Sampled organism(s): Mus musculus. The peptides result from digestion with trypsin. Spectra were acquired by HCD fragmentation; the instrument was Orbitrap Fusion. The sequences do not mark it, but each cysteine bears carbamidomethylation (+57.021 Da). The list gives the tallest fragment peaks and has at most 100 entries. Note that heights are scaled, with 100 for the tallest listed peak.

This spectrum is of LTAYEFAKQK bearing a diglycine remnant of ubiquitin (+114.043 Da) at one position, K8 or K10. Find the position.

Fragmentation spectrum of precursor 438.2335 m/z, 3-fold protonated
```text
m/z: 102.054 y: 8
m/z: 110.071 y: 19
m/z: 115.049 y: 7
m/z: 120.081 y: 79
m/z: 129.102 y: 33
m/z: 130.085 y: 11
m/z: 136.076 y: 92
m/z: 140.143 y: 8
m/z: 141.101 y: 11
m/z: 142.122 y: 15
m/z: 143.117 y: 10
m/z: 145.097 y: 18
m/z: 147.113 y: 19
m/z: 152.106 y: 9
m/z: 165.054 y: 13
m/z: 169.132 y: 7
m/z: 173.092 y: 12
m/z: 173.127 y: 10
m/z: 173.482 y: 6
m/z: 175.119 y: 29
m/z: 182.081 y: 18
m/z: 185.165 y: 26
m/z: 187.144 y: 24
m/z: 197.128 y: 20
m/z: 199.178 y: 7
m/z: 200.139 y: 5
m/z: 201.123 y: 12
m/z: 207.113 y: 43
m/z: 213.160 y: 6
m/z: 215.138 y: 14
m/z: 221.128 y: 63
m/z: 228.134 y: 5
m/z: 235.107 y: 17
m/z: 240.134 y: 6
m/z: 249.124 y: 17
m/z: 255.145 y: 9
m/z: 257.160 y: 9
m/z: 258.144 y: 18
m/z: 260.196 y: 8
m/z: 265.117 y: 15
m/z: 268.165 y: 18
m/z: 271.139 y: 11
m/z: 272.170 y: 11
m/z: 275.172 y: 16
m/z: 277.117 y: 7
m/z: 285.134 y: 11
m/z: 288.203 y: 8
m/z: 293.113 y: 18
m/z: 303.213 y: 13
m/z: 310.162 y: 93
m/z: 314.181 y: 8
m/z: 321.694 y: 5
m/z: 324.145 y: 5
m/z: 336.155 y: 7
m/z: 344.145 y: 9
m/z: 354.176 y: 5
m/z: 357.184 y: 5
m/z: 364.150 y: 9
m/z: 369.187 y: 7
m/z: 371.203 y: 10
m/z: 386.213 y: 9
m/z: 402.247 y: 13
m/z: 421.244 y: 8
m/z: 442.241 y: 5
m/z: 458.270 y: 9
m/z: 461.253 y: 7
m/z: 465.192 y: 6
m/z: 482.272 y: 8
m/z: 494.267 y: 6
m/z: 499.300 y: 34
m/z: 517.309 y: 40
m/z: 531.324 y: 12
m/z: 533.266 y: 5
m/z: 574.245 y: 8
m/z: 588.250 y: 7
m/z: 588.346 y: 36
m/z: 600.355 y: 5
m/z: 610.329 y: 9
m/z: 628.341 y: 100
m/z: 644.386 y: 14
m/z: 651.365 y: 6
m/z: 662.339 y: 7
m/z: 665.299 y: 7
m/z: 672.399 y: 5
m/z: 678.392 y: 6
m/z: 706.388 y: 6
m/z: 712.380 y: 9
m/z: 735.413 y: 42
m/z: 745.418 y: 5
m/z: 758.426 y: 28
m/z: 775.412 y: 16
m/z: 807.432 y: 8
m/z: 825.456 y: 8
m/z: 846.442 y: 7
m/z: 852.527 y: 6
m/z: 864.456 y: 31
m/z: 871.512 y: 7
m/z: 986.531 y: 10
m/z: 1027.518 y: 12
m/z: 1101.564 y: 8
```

For y1 at 147.113 and y2 at 275.172, K8 gives a match and placement on K10 gives none. It sits on K8: LTAYEFAK(gg)QK.

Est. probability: 99%
Marked peaks: 136.08: immonium Y; 120.08: immonium F; 735.41: y5; 517.31: y3; 588.35: y4; 129.10: y1-H2O; 864.46: y6; 187.14: a2; 197.13: b2-H2O; 147.11: y1; 258.14: y2-NH3; 268.17: b3-H2O; 275.17: y2; 215.14: b2; 1027.52: y7; 130.09: y1-NH3; 257.16: y2-H2O; 364.15: AYE internal; 102.05: immonium E; 336.16: TAY internal; 846.44: y6-H2O; 461.25: FAK(gg) internal; 442.24: AK(gg)Q internal
Probably co-isolated: TFEINPR [z=2] - 175.12: y1; 249.12: b2; 272.17: y2; 386.21: y3; 499.30: y4; 628.34: y5; 775.41: y6